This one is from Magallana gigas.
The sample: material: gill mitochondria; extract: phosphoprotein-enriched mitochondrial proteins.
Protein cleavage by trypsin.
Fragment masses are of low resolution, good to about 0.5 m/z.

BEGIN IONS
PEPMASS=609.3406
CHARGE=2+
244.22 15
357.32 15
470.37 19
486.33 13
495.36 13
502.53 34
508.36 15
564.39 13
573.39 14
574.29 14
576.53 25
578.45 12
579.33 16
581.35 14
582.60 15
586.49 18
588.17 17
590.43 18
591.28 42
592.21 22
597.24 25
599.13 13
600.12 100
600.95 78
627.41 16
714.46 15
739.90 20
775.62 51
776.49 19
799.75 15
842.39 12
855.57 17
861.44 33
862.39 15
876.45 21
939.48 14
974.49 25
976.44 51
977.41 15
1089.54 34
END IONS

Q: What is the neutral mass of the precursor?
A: 1216.667 Da, from (m/z − 1.00728) × 2.

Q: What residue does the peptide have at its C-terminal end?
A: Lysine, K.

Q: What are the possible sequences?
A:
1. KIDFVEELPK (99%)

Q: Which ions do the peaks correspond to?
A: 244.22 (y2); 714.46 (y6); 861.44 (y7); 976.44 (y8); 1089.54 (y9); 974.49 (b8); 357.32 (y3 or b3); 486.33 (y4 or b4-H2O); 600.12 (parent-H2O²⁺); 862.39 (y7 M+1); 977.41 (y8 M+1)